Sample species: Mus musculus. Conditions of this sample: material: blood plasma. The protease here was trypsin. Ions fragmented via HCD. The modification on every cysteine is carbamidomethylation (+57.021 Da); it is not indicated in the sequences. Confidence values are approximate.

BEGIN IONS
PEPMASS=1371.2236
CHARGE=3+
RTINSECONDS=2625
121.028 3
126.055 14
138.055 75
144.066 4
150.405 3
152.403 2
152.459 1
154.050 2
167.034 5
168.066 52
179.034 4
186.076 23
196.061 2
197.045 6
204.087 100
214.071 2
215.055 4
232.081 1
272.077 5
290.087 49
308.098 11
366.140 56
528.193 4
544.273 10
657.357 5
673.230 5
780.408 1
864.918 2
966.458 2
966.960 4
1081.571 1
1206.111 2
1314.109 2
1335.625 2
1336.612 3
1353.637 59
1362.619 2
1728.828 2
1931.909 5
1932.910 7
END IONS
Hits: no reliable match
Measured neutral mass: 4110.649 Da